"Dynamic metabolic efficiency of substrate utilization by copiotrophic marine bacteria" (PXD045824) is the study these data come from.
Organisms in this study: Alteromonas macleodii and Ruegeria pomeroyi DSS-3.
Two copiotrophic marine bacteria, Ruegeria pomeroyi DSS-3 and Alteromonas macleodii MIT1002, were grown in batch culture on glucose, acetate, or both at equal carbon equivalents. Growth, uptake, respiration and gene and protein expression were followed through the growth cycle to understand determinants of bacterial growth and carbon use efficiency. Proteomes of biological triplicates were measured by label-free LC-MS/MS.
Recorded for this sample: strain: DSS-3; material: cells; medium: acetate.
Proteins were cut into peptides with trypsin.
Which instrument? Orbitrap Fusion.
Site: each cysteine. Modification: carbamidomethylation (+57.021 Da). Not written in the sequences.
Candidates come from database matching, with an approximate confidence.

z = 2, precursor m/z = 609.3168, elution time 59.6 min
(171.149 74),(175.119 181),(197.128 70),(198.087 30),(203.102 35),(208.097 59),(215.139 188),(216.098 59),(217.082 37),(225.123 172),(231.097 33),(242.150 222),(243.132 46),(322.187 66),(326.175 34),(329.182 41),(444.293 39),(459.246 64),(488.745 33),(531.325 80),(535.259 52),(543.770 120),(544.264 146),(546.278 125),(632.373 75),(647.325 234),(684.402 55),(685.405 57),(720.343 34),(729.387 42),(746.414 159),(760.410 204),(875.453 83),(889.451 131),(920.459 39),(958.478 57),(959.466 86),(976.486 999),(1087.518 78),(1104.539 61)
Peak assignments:
175.12	y1
197.13	int(LT-H2O)
198.09	int(QS-H2O)
215.14	int(LT)
216.10	int(QS)
217.08	int(SE)
225.12	b2-NH3
242.15	b2
243.13	int(EL)
322.19	y2
329.18	b3
459.25	y3
488.75	y8^2
543.77	y9-H2O^2
544.26	y9-NH3^2
546.28	y4
647.33	y5
760.41	y6
889.45	y7
958.48	y8-H2O
959.47	y8-NH3
976.49	y8
1087.52	y9-NH3
1104.54	y9
Proposed peptide: IQSELTSHFR (99%)
Modifications: none | Molecular formula: C53H84N16O17 | Theoretical neutral mass: 1216.6200 Da | Precursor mass error: -0.8 ppm | Matched intensity: 78% | Cleavages seen: 9 of 9 | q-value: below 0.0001 | Protein: glutathione transferase (SPO1257, Q5LU03) | Position in protein: 128-137 | Species: Ruegeria pomeroyi | Precursor neutral mass: 1216.619 Da | Order not shown by the fragments: none